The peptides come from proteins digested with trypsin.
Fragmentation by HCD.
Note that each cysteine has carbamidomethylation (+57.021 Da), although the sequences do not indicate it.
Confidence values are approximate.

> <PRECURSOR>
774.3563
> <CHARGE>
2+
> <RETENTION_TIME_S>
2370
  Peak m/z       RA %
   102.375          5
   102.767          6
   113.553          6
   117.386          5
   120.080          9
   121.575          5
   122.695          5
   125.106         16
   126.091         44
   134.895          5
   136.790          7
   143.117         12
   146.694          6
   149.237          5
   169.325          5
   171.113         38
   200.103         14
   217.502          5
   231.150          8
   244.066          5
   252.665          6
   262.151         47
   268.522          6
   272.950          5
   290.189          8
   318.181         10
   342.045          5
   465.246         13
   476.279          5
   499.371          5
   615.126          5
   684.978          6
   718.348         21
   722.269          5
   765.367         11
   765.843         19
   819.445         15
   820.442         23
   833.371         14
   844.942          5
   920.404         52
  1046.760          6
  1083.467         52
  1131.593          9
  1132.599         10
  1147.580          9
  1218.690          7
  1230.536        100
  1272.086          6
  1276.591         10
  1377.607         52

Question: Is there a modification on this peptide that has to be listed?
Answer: Yes, the peptide bears acetylation on the N-terminus.

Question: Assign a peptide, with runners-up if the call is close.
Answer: [Acetyl]-KFFYSDQNVDSR
Posterior probability: 99%
Could also be: none

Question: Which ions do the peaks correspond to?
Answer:
262.151 → y2 +SR
718.348 → y6
833.371 → y7 +D
920.404 → y8 +S
1083.467 → y9 +Y
1230.536 → y10 +F
1377.607 → y11 +F
171.113 → b1 +[Acetyl]-K
318.181 → b2 +F
465.246 → b3 +F
143.117 → a1
290.189 → a2
765.843 → parent-NH3(2+)
120.080 → F immonium

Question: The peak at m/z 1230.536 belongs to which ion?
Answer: The ion observed at m/z 1230.536 is y10. It represents the last 10 residues (FYSDQNVDSR), charge 1+.

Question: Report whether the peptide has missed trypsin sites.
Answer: 1, C-terminal to K1.

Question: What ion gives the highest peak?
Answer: What appears at m/z 1230.536 is y10, namely the last 10 residues (FYSDQNVDSR), charge 1+.